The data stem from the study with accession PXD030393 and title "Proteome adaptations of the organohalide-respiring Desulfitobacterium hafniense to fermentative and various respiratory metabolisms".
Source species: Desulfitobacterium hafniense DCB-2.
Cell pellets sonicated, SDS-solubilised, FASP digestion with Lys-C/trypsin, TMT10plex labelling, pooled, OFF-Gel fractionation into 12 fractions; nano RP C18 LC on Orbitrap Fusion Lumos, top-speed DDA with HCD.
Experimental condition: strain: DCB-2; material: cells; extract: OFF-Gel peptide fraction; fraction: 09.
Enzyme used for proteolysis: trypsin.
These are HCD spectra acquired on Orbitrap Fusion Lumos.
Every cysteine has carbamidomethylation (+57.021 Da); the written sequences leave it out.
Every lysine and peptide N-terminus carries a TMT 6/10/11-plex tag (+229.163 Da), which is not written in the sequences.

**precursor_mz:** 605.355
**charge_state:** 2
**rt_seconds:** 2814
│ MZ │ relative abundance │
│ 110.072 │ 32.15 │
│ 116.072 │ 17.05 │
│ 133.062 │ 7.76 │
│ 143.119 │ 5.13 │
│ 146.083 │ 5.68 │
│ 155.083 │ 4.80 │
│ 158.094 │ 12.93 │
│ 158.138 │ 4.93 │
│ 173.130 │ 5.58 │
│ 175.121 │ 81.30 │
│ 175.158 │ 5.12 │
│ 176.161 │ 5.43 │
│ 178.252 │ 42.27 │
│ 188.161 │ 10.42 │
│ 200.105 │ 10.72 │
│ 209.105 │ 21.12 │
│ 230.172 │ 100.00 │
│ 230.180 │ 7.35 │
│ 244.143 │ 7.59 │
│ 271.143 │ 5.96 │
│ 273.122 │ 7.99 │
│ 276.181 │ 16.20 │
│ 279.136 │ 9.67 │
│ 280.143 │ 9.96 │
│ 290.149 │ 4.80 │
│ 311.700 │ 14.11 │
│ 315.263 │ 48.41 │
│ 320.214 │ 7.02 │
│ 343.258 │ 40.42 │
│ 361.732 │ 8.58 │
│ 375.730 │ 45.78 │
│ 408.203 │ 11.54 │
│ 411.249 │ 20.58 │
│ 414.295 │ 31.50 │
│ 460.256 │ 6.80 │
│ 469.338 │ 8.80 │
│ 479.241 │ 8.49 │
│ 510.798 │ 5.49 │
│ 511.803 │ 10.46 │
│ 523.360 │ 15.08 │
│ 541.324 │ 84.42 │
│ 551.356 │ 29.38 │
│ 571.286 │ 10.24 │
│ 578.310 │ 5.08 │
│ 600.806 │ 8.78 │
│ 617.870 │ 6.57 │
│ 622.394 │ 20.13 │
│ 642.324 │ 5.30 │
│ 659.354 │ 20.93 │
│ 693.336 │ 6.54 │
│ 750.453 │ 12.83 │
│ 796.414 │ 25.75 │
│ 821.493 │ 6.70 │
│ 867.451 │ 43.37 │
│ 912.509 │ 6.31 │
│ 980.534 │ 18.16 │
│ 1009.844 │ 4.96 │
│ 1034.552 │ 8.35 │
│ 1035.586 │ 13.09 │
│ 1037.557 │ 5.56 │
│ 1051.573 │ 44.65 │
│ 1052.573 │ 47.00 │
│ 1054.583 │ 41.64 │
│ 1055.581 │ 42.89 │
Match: IAHAQAVDR (99%)
Modified residues: only the fixed ones
Bond coverage: 8 of 8
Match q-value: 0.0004
From protein: Uroporphyrinogen-III decarboxylase-like protein (Dhaf_2125, B8FS23)
Taxon: Desulfitobacterium hafniense
Measured neutral mass: 1208.695 Da
Fragment annotation: 230.172: whole tag; 175.121: y1; 315.263: a1; 375.730: b5^2+; 867.451: y8; 343.258: b1; 110.072: imm. H; 414.295: b2; 551.356: b3; 796.414: y7; 209.105: internal AH; 659.354: y6; 411.249: b6^2+; 622.394: b4; 523.360: a3; 311.700: b4^2+; 1035.586: b8; 158.094: y1-NH3; 750.453: b5; 408.203: internal AHAQ; 200.105: internal AQ; 571.286: y5-NH3; 280.143: internal AHA; 273.122: y2-NH3; 460.256: y4; 821.493: b6; 271.143: internal AQA; 642.324: y6-NH3; 290.149: y2